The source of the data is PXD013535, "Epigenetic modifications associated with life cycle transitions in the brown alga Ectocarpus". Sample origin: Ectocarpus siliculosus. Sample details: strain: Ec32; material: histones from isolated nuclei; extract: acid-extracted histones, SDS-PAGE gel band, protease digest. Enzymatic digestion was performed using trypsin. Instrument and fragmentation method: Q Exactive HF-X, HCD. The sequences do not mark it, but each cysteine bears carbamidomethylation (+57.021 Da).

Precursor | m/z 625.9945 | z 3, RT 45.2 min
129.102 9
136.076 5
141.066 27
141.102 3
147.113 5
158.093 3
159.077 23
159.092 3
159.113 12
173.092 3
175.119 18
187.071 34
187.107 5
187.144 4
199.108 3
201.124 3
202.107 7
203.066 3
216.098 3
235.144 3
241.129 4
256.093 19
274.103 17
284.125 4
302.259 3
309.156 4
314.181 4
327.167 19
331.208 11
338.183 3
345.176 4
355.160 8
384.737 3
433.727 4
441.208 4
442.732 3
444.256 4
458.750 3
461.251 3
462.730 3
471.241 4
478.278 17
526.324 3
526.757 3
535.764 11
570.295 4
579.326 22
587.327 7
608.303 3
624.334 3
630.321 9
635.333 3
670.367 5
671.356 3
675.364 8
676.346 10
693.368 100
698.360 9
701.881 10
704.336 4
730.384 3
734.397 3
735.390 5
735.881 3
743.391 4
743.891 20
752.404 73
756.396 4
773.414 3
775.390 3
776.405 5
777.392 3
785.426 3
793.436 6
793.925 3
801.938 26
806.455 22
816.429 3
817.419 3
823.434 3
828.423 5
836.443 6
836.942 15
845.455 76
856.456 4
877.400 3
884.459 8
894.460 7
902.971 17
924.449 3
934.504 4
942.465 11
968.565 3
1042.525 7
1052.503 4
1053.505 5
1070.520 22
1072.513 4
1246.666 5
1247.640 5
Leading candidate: ADSVTRPTNQINTFGVR (0.99)
Modified residues: none
Chemical formula: C79H130N26O27
Precursor mass error: +1.0 ppm
Backbone bonds with an ion: 14 of 16
Source protein: Uncharacterized protein (Esi_0041_0117, D8LMW4)
Protein's organism: Ectocarpus siliculosus
Neutral mass: 1874.962 Da
Order not fixed by the main ion series: P7-T8, G15-V16
Annotation:
ion	m/z
y(1)-17	158.093
a(2)	159.077
internal SV-28	159.113
y(1)	175.119
b(2)	187.071
internal SV	187.107
internal PT	199.108
internal VT	201.124
internal DS	203.066
internal TN	216.098
b(3)-18	256.093
b(3)	274.103
y(3)-17	314.181
y(3)	331.208
y(6)-18^2	338.183
b(4)-18	355.160
internal PTNQ	441.208
internal SVTR	444.256
y(8)-18^2	458.750
y(4)-17	461.251
b(9)-18^2	462.730
y(4)	478.278
b(10)-18^2	526.757
b(10)^2	535.764
y(5)	579.326
b(6)	630.321
y(6)-18	675.364
y(6)-17	676.346
y(6)	693.368
y(12)^2	701.881
y(13)-17^2	743.891
y(13)^2	752.404
y(14)^2	801.938
y(7)	806.455
b(8)	828.423
y(15)-18^2	836.443
y(15)-17^2	836.942
y(15)^2	845.455
y(16)-17^2	894.460
y(16)^2	902.971
b(9)-18	924.449
y(8)	934.504
b(9)	942.465
a(10)	1042.525
b(10)-18	1052.503
b(10)-17	1053.505
b(10)	1070.520
y(11)	1246.666